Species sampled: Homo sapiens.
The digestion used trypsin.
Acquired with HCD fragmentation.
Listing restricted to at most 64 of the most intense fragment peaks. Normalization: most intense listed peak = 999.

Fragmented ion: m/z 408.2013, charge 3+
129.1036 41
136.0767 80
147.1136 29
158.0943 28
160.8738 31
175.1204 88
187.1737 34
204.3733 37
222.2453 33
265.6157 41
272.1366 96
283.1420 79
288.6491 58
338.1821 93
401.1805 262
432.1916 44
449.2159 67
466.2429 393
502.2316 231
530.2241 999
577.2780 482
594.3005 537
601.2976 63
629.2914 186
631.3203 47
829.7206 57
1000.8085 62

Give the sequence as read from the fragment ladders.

From precursor m/z 408.2013 and charge 3+, the neutral mass comes to 1221.582 Da.

Here is the y series, read from the C-terminus and starting from water plus a proton (19.018):
y1 175.1204: +156.1026 = R
y2 338.1821: +163.0617 = Y
y3 466.2429: +128.0608 = Q
y4 594.3005: +128.0576 = Q
MH+ exceeds the last y ion by 628.29, corresponding to a gap, not read here

b series | from N-terminus | start H+ (1.007):
b2 272.1366: +271.1293 = a gap consistent with D + R
b3 401.1805: +129.0439 = E
b4 530.2241: +129.0436 = E
b5 629.2914: +99.0673 = V

Together the steps give {271.1293}EEVQQYR, with each open stretch written as its mass.

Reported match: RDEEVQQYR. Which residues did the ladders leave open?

271.1293: RD, 271.128 by calculation
Whole peptide: calculated 1221.574 Da, measured 1221.582.

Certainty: 99%
Fragment annotation:
136.0767 → Y immonium
158.0943 → y1-NH3
175.1204 → y1
265.6157 → b4++
272.1366 → b2
338.1821 → y2
401.1805 → b3
449.2159 → y3-NH3
466.2429 → y3
502.2316 → a4
530.2241 → b4
577.2780 → y4-NH3
594.3005 → y4
601.2976 → a5
629.2914 → b5